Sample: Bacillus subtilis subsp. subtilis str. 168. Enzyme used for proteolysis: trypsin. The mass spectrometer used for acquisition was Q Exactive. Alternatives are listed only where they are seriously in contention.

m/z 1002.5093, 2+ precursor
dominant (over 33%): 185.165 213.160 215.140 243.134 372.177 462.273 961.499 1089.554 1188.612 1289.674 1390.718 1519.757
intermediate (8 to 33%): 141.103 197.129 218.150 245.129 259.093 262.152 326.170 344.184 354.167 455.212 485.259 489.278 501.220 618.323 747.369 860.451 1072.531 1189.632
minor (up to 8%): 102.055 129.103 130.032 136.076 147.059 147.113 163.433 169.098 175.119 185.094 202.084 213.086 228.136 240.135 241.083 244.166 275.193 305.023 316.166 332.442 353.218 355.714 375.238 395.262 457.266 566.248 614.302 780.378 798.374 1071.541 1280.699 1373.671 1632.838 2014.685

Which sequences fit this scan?
IEEIETTVQTIEENISR, 99%

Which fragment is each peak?
175.119: y1, 262.152: y2, 375.238: y3, 489.278: y4, 618.323: y5, 747.369: y6, 860.451: y7, 961.499: y8, 1089.554: y9, 1188.612: y10, 1289.674: y11, 1390.718: y12, 1519.757: y13, 1632.838: y14, 243.134: b2, 372.177: b3, 485.259: b4, 614.302: b5, 245.129: y2-17, 1071.541: y9-18, 1072.531: y9-17, 1373.671: y12-17, 354.167: b3-18, 215.140: a2, 344.184: a3, 457.266: a4, 228.136: internal-VQ, 241.083: internal-EE-18, 259.093: internal-EE, 501.220: internal-EEIE, 102.055: imm(E)

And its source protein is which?
Putative ATP-binding protein YdiF (ydiF, O05519), residues 580 to 596.

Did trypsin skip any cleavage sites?
There are none.

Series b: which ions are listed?
b2, b3, b4 and b5.

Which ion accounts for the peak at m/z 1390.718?
m/z 1390.718 = y12; the last 12 residues (TTVQTIEENISR), charge 1+.